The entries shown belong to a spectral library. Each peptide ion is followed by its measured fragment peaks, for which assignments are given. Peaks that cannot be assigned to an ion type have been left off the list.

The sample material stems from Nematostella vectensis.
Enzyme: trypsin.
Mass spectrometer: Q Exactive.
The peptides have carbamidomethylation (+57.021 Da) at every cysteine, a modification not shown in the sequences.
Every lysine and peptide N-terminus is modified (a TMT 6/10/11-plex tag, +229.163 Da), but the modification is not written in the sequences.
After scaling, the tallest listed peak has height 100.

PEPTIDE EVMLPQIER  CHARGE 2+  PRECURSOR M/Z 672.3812
- 101.071[5] (immonium Q)
- 102.055[12] (immonium E)
- 112.087[16] (immonium R-NH3)
- 158.092[13] (y(1)-NH3)
- 175.118[100] (y(1))
- 230.169[100] (tag ion)
- 287.133[12] (y(2)-NH3)
- 304.160[8] (y(2))
- 331.216[16] (a(1))
- 339.201[10] (internal-LPQ)
- 359.211[46] (b(1))
- 400.215[4] (y(3)-NH3)
- 430.285[12] (a(2))
- 458.279[31] (b(2))
- 468.243[7] (internal-PQIE)
- 561.326[4] (a(3))
- 589.319[65] (b(3))
- 625.329[17] (y(5)-NH3)
- 642.354[30] (y(5))
- 663.373[5] (parent-H2O++)
- 674.407[9] (a(4))
- 702.402[91] (b(4))
- 738.411[5] (y(6)-NH3)
- 755.437[13] (y(6))
- 886.476[25] (y(7))
- 899.520[8] (a(6))
- 927.512[28] (b(6))
- 985.545[34] (y(8))
- 1040.592[6] (b(7))
- 1169.637[8] (b(8))
How sure: secure

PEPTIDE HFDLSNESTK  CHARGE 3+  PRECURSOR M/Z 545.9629
- 102.055[7] (immonium E)
- 110.071[59] (immonium H)
- 111.073[5] (immonium H 13C)
- 120.081[12] (immonium F)
- 184.117[3] (b(1)++)
- 201.123[5] (internal-LS)
- 202.082[4] (internal-SN)
- 216.097[2] (internal-NE-CO)
- 226.082[3] (internal-NE-H2O)
- 230.169[47] (tag ion)
- 244.092[3] (internal-NE)
- 257.652[2] (b(2)++)
- 263.102[2] (internal-FD)
- 339.233[3] (a(1))
- 359.249[1] (y(1)-NH3)
- 367.228[22] (b(1))
- 376.275[34] (y(1))
- 477.322[26] (y(2))
- 486.303[3] (a(2))
- 514.295[6] (b(2))
- 564.352[29] (y(3))
- 629.322[100] (b(3))
- 675.385[4] (y(4)-H2O)
- 693.396[7] (y(4))
- 742.406[16] (b(4))
- 790.417[2] (y(5)-NH3)
- 801.446[2] (a(5))
- 807.437[3] (y(5))
- 811.427[18] (b(5)-H2O)
- 829.439[11] (b(5))
- 877.448[2] (y(6)-NH3)
- 894.473[2] (y(6))
- 943.481[5] (b(6))
How sure: secure

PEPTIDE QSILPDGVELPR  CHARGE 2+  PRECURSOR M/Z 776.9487
- 102.055[6] (immonium E)
- 112.087[7] (immonium R-NH3)
- 157.108[3] (y(1)-H2O)
- 175.118[26] (y(1))
- 201.123[3] (internal-SI)
- 213.086[4] (internal-PD)
- 230.169[65] (tag ion)
- 255.144[35] (y(2)-NH3)
- 270.107[9] (internal-PDG)
- 272.171[23] (y(2))
- 286.139[3] (internal-GVE)
- 330.233[19] (a(1))
- 358.227[32] (b(1))
- 368.228[6] (y(3)-NH3)
- 369.176[4] (internal-PDGV)
- 385.254[25] (y(3))
- 417.265[7] (a(2))
- 427.249[2] (b(2)-H2O)
- 445.260[30] (b(2))
- 498.219[8] (internal-PDGVE)
- 530.349[12] (a(3))
- 540.332[9] (b(3)-H2O)
- 558.343[42] (b(3))
- 611.300[6] (internal-PDGVEL)
- 643.431[5] (a(4))
- 670.386[100] (y(6))
- 671.427[54] (b(4))
- 785.413[3] (y(7))
- 865.438[3] (y(8)-NH3)
- 882.464[33] (y(8))
- 883.505[27] (b(6))
- 940.528[15] (b(7))
- 995.548[17] (y(9))
- 1039.596[7] (b(8))
- 1108.629[10] (y(10))
- 1168.639[19] (b(9))
- 1195.663[30] (y(11))
- 1281.721[6] (b(10))
How sure: secure

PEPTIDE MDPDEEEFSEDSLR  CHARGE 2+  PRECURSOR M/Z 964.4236
- 102.055[4] (immonium E)
- 112.087[3] (immonium R-NH3)
- 120.081[9] (immonium F)
- 158.092[6] (y(1)-NH3)
- 173.128[4] (internal-SL-CO)
- 175.118[35] (y(1))
- 201.123[3] (internal-SL)
- 213.086[2] (internal-DP)
- 217.081[3] (internal-SE)
- 230.169[46] (tag ion)
- 259.092[1] (internal-EE)
- 271.176[4] (y(2)-NH3)
- 288.202[3] (y(2))
- 314.097[2] (internal-SED-H2O)
- 332.107[2] (internal-SED)
- 333.215[12] (a(1))
- 342.128[2] (internal-PDE)
- 358.208[2] (y(3)-NH3)
- 361.210[16] (b(1))
- 375.234[41] (y(3))
- 419.141[1] (internal-SEDS)
- 471.171[2] (internal-PDEE)
- 473.229[2] (y(4)-NH3)
- 476.236[100] (b(2))
- 490.260[9] (y(4))
- 573.290[1] (b(3))
- 600.213[2] (internal-PDEEE)
- 619.302[1] (y(5))
- 688.315[17] (b(4))
- 706.336[3] (y(6))
- 747.281[1] (internal-PDEEEF)
- 789.358[2] (a(5))
- 817.357[9] (b(5))
- 853.403[10] (y(7))
- 918.400[2] (a(6))
- 946.400[9] (b(6))
- 955.413[5] (parent-H2O++)
- 982.445[7] (y(8))
- 1047.446[3] (a(7))
- 1075.442[13] (b(7))
- 1111.487[7] (y(9))
- 1194.521[2] (a(8))
- 1204.509[1] (b(8)-H2O)
- 1222.513[9] (b(8))
- 1240.528[22] (y(10))
- 1291.531[2] (b(9)-H2O)
- 1309.539[2] (b(9))
- 1338.527[2] (y(11)-NH3)
- 1355.552[2] (y(11))
- 1434.599[4] (y(12)-H2O)
- 1438.587[2] (b(10))
- 1452.608[71] (y(12))
- 1550.600[1] (y(13)-NH3)
- 1553.609[8] (b(11))
- 1567.634[5] (y(13))
- 1640.642[2] (b(12))
How sure: secure